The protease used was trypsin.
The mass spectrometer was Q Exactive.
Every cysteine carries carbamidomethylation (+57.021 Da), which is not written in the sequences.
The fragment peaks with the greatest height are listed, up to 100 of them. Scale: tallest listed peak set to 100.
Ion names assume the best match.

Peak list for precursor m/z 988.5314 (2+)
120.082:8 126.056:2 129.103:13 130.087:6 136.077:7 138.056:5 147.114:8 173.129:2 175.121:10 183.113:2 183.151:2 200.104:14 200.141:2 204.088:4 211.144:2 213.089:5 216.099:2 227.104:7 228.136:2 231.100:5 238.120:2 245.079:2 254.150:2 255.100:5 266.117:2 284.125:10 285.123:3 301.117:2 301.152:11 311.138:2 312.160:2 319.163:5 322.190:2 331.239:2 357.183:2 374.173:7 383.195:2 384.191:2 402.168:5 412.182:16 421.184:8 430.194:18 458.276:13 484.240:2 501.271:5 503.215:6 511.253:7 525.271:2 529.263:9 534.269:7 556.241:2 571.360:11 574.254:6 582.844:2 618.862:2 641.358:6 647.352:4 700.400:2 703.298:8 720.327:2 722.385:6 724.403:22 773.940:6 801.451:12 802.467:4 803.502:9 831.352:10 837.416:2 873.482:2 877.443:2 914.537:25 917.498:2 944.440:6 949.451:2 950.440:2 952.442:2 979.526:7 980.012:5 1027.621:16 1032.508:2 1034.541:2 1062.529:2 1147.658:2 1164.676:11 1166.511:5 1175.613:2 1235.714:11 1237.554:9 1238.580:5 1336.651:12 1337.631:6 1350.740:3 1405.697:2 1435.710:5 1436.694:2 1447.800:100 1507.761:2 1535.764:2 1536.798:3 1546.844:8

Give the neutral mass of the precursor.
First m/z − 1.00728, then × 2: 1975.048 Da.

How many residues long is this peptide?
It has 18 residues.

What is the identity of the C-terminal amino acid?
The residue is arginine (R).

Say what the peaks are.
1447.800 y13 | 914.537 y8 | 724.403 y13++ | 430.194 b4 | 1027.621 y9 | 412.182 b4-H2O | 200.104 internal AQ | 458.276 y4 | 801.451 y7 | 301.152 internal TAQ | 1164.676 y10 | 571.360 y5 | 1235.714 y11 | 175.121 y1 | 284.125 b3-H2O | 529.263 b5 | 1546.844 y14 | 421.184 internal PDAH | 511.253 b5-H2O | 534.269 internal PDAHI | 979.526 prec-H2O++ | 773.940 y14++ | 980.012 prec-NH3++ | 213.089 b2-H2O | 231.100 b2 | 501.271 a5 | 647.352 internal PDAHII | 1350.740 y12 | 949.451 b9 | 582.844 y10++ | 700.400 y6 | 200.141 internal QV-CO | 1062.529 b10 | 383.195 internal VPDA | 1175.613 b11 | 873.482 y16++ | 183.151 internal LP-CO | 312.160 internal VPD | 211.144 internal LP | 1405.697 b13 | 322.190 internal AHI | 228.136 internal QV | 1147.658 y10-NH3

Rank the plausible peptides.
ETAQVPDAHIITELPSVR
Certainty: confident
Could also be: n/a